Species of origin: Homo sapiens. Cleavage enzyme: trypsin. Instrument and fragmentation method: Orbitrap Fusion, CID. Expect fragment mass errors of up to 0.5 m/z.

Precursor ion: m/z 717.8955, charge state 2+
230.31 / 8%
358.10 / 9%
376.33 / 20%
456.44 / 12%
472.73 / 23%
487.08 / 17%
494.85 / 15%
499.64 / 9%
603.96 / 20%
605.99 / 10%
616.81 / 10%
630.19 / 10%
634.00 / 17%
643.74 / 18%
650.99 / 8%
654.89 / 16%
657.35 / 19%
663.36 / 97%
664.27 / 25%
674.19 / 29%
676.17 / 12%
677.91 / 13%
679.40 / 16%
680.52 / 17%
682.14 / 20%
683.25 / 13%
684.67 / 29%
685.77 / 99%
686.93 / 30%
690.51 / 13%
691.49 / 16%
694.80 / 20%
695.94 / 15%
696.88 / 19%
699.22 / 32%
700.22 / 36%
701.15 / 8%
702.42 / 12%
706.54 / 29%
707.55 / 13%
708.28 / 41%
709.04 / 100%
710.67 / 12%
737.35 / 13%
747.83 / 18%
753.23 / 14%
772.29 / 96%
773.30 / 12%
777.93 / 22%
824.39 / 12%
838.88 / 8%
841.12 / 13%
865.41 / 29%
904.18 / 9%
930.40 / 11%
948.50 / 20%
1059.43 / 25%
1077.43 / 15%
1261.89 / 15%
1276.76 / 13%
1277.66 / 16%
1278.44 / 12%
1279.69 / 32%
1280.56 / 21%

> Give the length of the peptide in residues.
It has 8 residues.

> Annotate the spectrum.
* 358.10 = b1
* 376.33 = y1
* 487.08 = b2
* 657.35 = b3
* 663.36 = y4
* 664.27 = y4 M+1
* 709.04 = precursor-H2O²⁺
* 772.29 = b4
* 773.30 = b4 M+1
* 930.40 = b6
* 948.50 = y6
* 1059.43 = b7
* 1077.43 = y7

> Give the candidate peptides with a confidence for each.
(tmt)-QEK(ac)DGTEK(tmt)
P(correct): 99%